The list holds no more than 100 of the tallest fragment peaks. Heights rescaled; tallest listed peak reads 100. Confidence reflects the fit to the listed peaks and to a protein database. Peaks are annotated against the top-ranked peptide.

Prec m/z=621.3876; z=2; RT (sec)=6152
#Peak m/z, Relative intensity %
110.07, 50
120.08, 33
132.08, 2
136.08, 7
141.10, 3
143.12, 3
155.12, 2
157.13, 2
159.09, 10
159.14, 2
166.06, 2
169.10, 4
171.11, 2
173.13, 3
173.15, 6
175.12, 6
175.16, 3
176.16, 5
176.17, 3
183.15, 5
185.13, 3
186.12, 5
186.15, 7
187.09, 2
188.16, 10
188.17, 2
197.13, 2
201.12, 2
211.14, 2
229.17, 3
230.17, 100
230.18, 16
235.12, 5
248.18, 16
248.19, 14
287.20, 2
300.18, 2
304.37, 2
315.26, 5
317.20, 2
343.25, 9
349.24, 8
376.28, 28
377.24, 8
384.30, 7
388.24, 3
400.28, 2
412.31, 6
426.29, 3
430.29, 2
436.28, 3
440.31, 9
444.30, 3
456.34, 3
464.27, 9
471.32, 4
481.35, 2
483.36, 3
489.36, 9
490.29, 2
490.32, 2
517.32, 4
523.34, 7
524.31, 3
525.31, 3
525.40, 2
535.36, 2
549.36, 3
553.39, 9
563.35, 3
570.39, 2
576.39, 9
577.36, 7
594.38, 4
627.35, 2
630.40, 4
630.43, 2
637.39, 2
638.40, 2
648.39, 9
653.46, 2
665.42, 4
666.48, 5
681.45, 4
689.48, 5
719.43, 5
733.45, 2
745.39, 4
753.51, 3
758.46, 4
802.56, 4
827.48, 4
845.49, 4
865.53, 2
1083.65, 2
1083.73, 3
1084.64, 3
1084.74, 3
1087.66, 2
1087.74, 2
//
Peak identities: Imm-F (120.08); cleaved tag (230.17); a1 (349.24); y1 (376.28); b1 (377.24); a2 (436.28); b2 (464.27); y2 (523.34); a3 (549.36); b3 (577.36); y3 (594.38); b4 (648.39); y4 (665.42); b5 (719.43); y6 (865.53)
Proposed peptide: (+229.16)-FSLAAFK(+229.16)
Confidence: 99%
Mods: a TMT 6/10/11-plex tag on the N-terminus and a TMT 6/10/11-plex tag on K7
Elemental formula: C55[13C]8H98N10[15N]2O13
Calculated mass: 1240.7585 Da
Precursor mass error: +1.7 ppm
Share of listed intensity explained: 37%
Cleavages seen: 6 of 6
Organism: Homo sapiens
Observed mass: 1240.761 Da
Stretches of unproven order: none

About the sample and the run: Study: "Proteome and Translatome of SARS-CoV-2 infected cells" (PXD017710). Derived from Homo sapiens. Sample details: run type: fraction series; material: cells; fraction: 8. Protein cleavage by trypsin. Run on Q Exactive HF, fragmented with HCD.